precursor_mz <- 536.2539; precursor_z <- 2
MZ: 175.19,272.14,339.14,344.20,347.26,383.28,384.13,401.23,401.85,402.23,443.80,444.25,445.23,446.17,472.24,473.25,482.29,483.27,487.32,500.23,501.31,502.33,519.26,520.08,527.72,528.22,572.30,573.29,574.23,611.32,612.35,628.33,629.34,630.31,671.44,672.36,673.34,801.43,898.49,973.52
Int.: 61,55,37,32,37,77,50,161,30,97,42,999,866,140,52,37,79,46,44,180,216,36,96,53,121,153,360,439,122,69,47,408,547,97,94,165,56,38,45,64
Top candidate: VGDEVQPGDR
Assignment confidence: 99%
Other contenders: n/a
PTMs: none
Calculated monoisotopic mass: 1070.4993 Da
Explained intensity: 44%
Cleavages seen: 5 of 9
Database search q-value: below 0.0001
From protein: Lipoyl-binding domain-containing protein (AB1Y20_006691, A0AB34J1H3)
Matched peaks: 175.19 is y1; 347.26 is y3; 383.28 is b4-H2O; 401.23 is b4; 444.25 is y4; 472.24 is a5; 482.29 is b5-H2O; 500.23 is b5; 528.22 is prec-NH3++; 572.30 is y5; 611.32 is b6-NH3; 628.33 is b6; 671.44 is y6; 898.49 is y8-NH3

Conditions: The analysed material came from Prymnesium parvum. Sample conditions: strain: 12B1; material: lyophilized cell pellet; extract: tryptic peptides (urea/SDS lysate). The digest was prepared with trypsin. Setup: Orbitrap Fusion, CID. The fragment scans are low resolution (about ±0.5 m/z).